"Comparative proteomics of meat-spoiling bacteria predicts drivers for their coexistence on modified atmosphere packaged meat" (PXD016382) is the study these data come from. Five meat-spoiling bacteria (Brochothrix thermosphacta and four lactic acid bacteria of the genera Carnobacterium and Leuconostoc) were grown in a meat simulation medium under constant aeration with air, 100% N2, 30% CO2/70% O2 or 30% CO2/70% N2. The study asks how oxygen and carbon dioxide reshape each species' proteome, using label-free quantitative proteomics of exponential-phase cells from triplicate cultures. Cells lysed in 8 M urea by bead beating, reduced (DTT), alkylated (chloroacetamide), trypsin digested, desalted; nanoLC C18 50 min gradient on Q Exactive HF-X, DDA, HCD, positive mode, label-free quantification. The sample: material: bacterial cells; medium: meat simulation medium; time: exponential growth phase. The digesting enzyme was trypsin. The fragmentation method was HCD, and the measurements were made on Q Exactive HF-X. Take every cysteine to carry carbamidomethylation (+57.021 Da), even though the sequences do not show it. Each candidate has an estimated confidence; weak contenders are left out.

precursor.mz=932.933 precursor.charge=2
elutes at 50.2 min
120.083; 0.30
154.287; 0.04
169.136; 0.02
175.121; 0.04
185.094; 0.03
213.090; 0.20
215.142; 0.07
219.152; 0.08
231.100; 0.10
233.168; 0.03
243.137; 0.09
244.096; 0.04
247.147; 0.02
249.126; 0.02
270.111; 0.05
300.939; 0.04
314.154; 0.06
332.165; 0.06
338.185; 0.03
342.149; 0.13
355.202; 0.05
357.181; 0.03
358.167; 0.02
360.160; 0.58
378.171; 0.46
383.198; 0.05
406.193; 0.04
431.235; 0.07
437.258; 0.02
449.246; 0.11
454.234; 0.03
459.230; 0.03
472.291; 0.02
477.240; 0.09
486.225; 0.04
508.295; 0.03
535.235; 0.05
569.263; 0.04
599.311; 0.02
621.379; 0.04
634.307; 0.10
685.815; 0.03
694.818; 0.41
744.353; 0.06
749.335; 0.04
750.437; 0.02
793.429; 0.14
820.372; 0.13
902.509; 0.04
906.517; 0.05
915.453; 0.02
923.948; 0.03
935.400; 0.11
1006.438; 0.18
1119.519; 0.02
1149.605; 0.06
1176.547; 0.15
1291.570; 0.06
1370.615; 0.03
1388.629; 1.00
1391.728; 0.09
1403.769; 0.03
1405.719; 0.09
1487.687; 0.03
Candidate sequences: {"ETFVPN[Deamidated]GLADADVECAR": 0.99}
Chemical formula: C78H121N21O30S
Monoisotopic mass: 1863.8309 Da
Bonds covered: 14 of 16
From protein: Glucosamine-6-phosphate deaminase (nagB, A0AAW9K6A6)
Protein positions: 91-107
Organism: Carnobacterium maltaromaticum
Residues whose order the peaks leave open: E1-T2, C15-A16
What each peak is:
imm(F)	120.08
y1+	175.12
b2-H2O+	213.09
int FV-CO	219.15
b2+	231.10
int FV	247.15
int TF	249.13
int PN[Deamidated]G	270.11
int N[Deamidated]GLA	357.18
b3-H2O+	360.16
b3+	378.17
int PN[Deamidated]GL	383.20
y3+	406.19
a4+	449.25
int PN[Deamidated]GLA	454.23
b4-H2O+	459.23
b4+	477.24
y4+	535.24
int PN[Deamidated]GLAD	569.26
y5+	634.31
y13-H2O++	685.82
y13++	694.82
y14++	744.35
y6+	749.34
y7+	820.37
y8+	935.40
y9+	1006.44
y10+	1119.52
y11+	1176.55
y12+	1291.57
y13-H2O+	1370.62
y13+	1388.63
y14+	1487.69